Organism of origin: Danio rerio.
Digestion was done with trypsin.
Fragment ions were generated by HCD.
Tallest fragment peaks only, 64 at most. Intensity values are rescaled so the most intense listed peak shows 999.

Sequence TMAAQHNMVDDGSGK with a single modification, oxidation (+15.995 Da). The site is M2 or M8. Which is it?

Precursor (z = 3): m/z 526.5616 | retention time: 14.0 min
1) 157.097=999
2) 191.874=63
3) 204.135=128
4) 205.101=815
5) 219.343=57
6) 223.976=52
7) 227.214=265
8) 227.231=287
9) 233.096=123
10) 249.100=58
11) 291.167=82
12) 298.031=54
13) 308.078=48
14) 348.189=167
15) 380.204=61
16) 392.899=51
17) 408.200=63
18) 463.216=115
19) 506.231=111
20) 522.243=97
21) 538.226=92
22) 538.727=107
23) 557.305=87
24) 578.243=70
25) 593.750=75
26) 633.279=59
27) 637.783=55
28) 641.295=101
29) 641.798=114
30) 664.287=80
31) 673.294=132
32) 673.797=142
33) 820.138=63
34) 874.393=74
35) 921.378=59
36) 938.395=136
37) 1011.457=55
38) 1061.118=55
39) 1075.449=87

The site that agrees with b2 at 233.096, y13²⁺ at 673.294 and y9 at 938.395 is M8 and not M2. TMAAQHNM(+15.99)VDDGSGK, modified at M8.

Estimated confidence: 0.99
Peaks accounted for:
a2 205.101
y4 348.189
y13²⁺+i 673.797
y9 938.395
y13²⁺ 673.294
y2 204.135
b2 233.096
y5 463.216
y13-CH4SO²⁺+i 641.798
y10-CH4SO²⁺ 506.231
y10²⁺+i 538.727
y13-CH4SO²⁺ 641.295
y10²⁺ 538.226
y10 1075.449
y3 291.167
y13-H2O²⁺ 664.287
y11-NH3²⁺ 593.750
y9-CH4SO 874.393
y6 578.243
internal AAQH 408.200
y12²⁺ 637.783
y10-CH4SO 1011.457